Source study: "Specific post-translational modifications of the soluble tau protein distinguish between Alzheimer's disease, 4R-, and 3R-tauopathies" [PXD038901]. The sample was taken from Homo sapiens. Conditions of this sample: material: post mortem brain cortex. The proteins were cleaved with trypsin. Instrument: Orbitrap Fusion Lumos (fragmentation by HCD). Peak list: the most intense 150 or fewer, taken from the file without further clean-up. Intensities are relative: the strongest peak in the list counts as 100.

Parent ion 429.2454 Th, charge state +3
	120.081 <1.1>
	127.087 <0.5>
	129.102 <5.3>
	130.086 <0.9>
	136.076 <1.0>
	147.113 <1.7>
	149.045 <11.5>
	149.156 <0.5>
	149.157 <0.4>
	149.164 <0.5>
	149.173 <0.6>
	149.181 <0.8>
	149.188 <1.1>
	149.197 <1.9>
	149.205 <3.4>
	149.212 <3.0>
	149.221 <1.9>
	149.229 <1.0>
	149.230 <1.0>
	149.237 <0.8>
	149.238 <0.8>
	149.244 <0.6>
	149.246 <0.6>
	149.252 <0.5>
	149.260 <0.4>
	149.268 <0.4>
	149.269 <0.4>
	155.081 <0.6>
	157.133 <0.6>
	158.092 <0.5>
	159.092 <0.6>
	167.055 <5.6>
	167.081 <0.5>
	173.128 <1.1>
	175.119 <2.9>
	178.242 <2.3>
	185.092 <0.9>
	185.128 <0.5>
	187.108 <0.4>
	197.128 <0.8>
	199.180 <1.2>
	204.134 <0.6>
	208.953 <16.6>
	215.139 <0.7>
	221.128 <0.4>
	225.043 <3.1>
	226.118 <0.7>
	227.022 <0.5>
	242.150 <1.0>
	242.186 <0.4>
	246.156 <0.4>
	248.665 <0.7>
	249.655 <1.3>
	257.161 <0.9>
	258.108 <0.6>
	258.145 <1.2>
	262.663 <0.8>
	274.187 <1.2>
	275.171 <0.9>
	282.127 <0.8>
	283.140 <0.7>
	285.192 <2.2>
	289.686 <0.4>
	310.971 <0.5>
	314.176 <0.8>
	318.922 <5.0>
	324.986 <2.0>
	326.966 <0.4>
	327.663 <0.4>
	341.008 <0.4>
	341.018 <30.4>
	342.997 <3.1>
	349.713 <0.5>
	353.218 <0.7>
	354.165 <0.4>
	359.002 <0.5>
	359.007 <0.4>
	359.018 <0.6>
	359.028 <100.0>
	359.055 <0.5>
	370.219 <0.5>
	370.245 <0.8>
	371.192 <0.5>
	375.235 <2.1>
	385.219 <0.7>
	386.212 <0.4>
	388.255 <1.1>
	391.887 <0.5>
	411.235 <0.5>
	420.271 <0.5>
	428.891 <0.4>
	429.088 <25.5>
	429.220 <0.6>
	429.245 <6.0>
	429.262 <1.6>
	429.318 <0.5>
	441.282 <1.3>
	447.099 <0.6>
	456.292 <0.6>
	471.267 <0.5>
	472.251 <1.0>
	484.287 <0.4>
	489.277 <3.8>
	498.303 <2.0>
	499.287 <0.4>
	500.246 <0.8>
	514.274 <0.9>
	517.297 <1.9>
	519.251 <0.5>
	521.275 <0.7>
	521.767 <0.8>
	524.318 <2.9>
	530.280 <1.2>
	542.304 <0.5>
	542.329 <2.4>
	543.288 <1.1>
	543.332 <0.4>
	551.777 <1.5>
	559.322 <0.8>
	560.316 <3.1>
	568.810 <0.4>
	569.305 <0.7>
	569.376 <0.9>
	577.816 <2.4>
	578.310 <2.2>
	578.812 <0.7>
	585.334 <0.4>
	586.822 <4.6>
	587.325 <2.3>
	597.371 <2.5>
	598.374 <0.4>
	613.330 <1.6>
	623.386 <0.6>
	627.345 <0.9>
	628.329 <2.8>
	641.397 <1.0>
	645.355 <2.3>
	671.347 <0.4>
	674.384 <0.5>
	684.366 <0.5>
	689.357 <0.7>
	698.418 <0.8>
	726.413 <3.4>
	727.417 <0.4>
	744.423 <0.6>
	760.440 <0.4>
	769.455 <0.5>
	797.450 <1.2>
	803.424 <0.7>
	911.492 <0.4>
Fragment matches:
- p^3+, 429.25
- y(10)^2+, 586.82
- y(4), 489.28
- b(6), 726.41
- y(5), 560.32
- y(1), 175.12
- b(5), 597.37
- y(10)-H2O^2+, 577.82
- y(10)^2+ 13C, 587.33
- y(10)-NH3^2+, 578.31
- y(3), 375.24
- b(4), 498.30
- b(4)^2+, 249.66
- y(2), 274.19
- a(2), 199.18
- b(7), 797.45
- y(9)^2+, 530.28
- y(5)-NH3, 543.29
- y(4)-NH3, 472.25
- y(2)-NH3, 257.16
- a(5), 569.38
- y(9)-NH3^2+, 521.77
- a(6), 698.42
- y(10)-NH3^2+ 13C, 578.81
- y(6), 689.36
- y(9)-H2O^2+, 521.28
- y(1)-NH3, 158.09
- y(4)-H2O, 471.27
- y(5)-H2O, 542.30
- b(8), 911.49
- b(6) 13C, 727.42
- b(5) 13C, 598.37
- y(6)-H2O, 671.35
Candidate: ILRDVEANTVR [0.90]
Modifications: none; Elemental formula: C54H96N18O18; Precursor mass error: -0.5 ppm; Bond coverage: 9 of 10; Source protein: Rap guanine nucleotide exchange factor 4 (RAPGEF4, Q8WZA2); Neutral mass: 1284.714 Da; Order not shown by the fragments: R3-D4
Likely also present: KLQATVQELQK [z=3] - y(1) 147.11, b(2) 242.19, y(2) 275.17, b(3) 370.25, y(3) 388.26, b(4) 441.28, y(4) 517.30, b(5) 542.33, b(6) 641.40, y(5) 645.36, y(6) 744.42, b(7) 769.46